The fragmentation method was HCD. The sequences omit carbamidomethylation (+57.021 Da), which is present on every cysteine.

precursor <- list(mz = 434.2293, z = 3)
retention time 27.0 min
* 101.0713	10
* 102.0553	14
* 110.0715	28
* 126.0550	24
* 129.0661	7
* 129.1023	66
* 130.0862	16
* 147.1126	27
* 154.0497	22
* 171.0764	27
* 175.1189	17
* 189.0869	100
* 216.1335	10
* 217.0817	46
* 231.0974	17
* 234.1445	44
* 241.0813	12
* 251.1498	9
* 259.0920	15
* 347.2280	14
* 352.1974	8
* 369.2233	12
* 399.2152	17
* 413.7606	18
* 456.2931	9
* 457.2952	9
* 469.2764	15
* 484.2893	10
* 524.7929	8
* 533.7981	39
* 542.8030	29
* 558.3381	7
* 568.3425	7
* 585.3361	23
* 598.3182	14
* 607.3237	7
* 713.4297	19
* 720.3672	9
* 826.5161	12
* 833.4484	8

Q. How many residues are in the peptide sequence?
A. It contains 11 residues.

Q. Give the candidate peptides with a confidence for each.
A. SEEELKTHISK 0.99

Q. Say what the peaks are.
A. {"189.0869": "a_2", "129.1023": "y_1-H2O", "217.0817": "b_2", "234.1445": "y_2", "533.7981": "y_9-H2O++", "542.8030": "y_9++", "110.0715": "imm(H)", "147.1126": "y_1", "585.3361": "y_5", "713.4297": "y_6", "413.7606": "y_7++", "231.0974": "internal-EE-CO", "130.0862": "y_1-NH3", "259.0920": "internal-EE", "469.2764": "y_8-H2O++", "102.0553": "imm(E)", "598.3182": "y_10-H2O++", "347.2280": "y_3", "826.5161": "y_7", "241.0813": "internal-EE-H2O", "216.1335": "y_2-H2O", "484.2893": "y_4", "251.1498": "internal-HI", "352.1974": "internal-THI", "607.3237": "y_10++"}

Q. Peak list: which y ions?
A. y1, y2, y3, y4, y5, y6, y7, y9 and y10.

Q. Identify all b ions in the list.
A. b2.

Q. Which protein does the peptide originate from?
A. X-ray repair cross-complementing protein 6 (XRCC6, P12956), residues 560 to 570.

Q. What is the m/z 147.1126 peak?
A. The peak at m/z 147.1126 is y_1: the last residue (K), charge 1+.